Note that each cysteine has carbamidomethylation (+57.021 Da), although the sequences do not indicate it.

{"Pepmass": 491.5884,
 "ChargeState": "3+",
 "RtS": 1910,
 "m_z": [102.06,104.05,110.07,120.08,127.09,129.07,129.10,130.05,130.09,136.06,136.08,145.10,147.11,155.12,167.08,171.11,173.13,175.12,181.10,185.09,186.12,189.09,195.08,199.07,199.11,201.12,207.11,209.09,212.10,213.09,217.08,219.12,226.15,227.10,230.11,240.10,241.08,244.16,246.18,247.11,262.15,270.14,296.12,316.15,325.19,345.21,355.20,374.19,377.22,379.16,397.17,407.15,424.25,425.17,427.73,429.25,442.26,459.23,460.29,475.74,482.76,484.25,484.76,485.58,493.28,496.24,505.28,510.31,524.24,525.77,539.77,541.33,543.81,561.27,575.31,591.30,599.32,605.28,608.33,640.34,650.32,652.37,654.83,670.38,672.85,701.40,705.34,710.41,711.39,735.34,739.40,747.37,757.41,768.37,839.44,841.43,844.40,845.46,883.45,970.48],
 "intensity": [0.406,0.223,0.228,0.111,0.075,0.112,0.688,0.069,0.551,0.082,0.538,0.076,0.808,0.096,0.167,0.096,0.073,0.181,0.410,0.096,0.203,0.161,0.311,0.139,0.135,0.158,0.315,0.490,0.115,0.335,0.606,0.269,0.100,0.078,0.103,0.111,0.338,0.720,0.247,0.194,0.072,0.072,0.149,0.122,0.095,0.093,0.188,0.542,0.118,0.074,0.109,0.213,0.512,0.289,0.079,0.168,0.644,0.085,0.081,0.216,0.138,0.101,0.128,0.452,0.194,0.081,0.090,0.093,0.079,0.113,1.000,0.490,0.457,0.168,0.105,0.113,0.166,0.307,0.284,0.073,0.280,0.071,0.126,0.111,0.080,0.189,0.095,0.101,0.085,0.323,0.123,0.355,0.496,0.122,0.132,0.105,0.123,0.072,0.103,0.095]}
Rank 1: QEETQRPVQMVK
Certainty: 99%
Lower-ranked matches: -
Mods: none
Monoisotopic mass: 1471.7453 Da
Matched intensity: 34%
Backbone bonds with an ion: 10 of 11
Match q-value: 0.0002
Organism: Mus musculus
Order taken from the database: P7-V8
Annotated peaks: 102.06: immonium E; 104.05: immonium M; 129.10: y1-H2O+; 130.09: y1-NH3+; 147.11: y1+; 230.11: a2+; 240.10: b2-H2O+; 241.08: b2-NH3+; 246.18: y2+; 325.19: internal PVQ; 377.22: y3+; 429.25: y7++; 475.74: b8-H2O++; 485.58: precursor-H2O+++; 493.28: y8++; 505.28: y4+; 539.77: b9-H2O++; 543.81: y9++; 599.32: y10-H2O++; 605.28: b10-H2O++; 608.33: y10++; 654.83: b11-H2O++; 672.85: y11++; 701.40: y6+

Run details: Sampled organism(s): Mus musculus. Protein digestion was performed with trypsin. The instrument in this experiment was Q Exactive Plus; ions were fragmented by HCD.